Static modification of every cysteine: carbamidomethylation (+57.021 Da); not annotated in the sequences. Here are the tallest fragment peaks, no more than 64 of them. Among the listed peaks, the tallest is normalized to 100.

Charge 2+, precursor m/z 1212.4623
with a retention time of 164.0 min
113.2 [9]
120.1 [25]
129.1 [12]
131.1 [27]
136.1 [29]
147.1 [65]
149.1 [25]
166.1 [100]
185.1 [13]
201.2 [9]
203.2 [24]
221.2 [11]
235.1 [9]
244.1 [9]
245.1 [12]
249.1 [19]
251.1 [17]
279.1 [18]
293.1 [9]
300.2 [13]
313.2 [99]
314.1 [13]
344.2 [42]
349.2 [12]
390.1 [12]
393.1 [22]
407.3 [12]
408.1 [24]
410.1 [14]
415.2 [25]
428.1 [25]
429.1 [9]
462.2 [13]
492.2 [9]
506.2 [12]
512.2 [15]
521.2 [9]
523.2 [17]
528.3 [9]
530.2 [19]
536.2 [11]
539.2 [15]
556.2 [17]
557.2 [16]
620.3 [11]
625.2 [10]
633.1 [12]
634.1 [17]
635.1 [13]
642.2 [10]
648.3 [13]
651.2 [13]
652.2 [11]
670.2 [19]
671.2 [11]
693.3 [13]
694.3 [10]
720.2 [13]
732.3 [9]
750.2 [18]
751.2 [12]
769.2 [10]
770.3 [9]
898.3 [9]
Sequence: DDLADYGGYDGGYVQDYEDFM[Oxidation] [almost certain, 99%]
Mods: oxidation on M21; Formula: C106H138N22O42S; Calculated monoisotopic mass: 2422.9060 Da; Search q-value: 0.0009; Order not shown by the fragments: D1-L3, G8-D16
Ion assignments: y1 (166.1), y2 (313.2), y3 (428.1), y4 (557.2), y5 (720.2), b3 (344.2), b4 (415.2), b5 (530.2), b6 (693.3), b7 (750.2), y3-H2O (410.1), y4-H2O (539.2), b5-H2O (512.2), b7-H2O (732.3), a2 (203.2), imm(F) (120.1), imm(Y) (136.1), y3 M+1 (429.1)

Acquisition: Protease used: trypsin. Fragmentation method: HCD. Low-resolution MS/MS; allow 0.5 m/z on fragment masses.